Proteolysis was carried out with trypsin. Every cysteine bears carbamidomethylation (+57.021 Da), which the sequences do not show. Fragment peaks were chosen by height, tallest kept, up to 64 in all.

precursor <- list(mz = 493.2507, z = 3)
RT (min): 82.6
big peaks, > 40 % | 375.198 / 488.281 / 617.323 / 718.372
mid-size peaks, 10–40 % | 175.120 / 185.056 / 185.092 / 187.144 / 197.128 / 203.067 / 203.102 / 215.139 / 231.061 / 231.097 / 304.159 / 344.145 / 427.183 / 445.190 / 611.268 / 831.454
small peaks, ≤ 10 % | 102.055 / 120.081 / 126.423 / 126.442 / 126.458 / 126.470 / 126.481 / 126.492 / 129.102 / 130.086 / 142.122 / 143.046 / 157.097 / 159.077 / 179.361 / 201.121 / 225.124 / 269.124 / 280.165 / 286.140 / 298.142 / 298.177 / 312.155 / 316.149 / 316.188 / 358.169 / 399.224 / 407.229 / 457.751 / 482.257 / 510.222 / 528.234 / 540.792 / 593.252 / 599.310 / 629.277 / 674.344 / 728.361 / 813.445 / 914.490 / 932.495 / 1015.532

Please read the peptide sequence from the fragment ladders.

Precursor neutral mass is 1476.730 Da (m/z 493.2507, charge state 3+).

Beginning at water plus a proton (19.018), read the y ions from the C-terminus:
y1 175.120: +156.102 = R
y2 304.159: +129.039 = E
y3 375.198: +71.039 = A
y4 488.281: +113.083 = L/I
y5 617.323: +129.042 = E
y6 718.372: +101.049 = T
y7 831.454: +113.082 = L/I
y8 932.495: +101.041 = T
Last y -> MH+ (whole peptide): 545.24 = a gap (residues unknown)

b ladder from the N-terminus, baseline proton = 1.007:
b2 231.061: +230.054 = maybe D + D
b3 344.145: +113.084 = L/I
b4 445.190: +101.045 = T

Across the two ladders, b 445.190 to the complement of y 932.495: 101.06 = T

Result: [230.054 Da]LTTTLTELAER, incomplete where a mass is shown. Each L may be isoleucine.

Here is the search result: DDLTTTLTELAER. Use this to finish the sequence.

230.054 = DD (calculated 230.054)
Total: 1476.731 Da calculated, 1476.730 Da from the precursor.

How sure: 99%
Fragment matches:
| m/z | ion |
|---|---|
| 175.12 | y1+ |
| 304.16 | y2+ |
| 375.20 | y3+ |
| 488.28 | y4+ |
| 617.32 | y5+ |
| 718.37 | y6+ |
| 831.45 | y7+ |
| 932.50 | y8+ |
| 231.06 | b2+ |
| 344.15 | b3+ |
| 445.19 | b4+ |
| 358.17 | y3-NH3+ |
| 599.31 | y5-H2O+ |
| 813.45 | y7-H2O+ |
| 407.23 | y7-H2O++ |
| 914.49 | y8-H2O+ |
| 457.75 | y8-H2O++ |
| 1015.53 | y9-H2O+ |
| 427.18 | b4-H2O+ |
| 528.23 | b5-H2O+ |
| 629.28 | b6-H2O+ |
| 203.07 | a2+ |
| 316.15 | a3+ |
| 185.09 | int(TT-H2O) |
| 187.14 | int(LT-CO) |
| 197.13 | int(LT-H2O) |
| 203.10 | int(TT) |
| 215.14 | int(LT) |
| 231.10 | int(TE) |
| 298.18 | int(LTT-H2O) |
| 316.19 | int(LTT) |
| 102.06 | immonium E |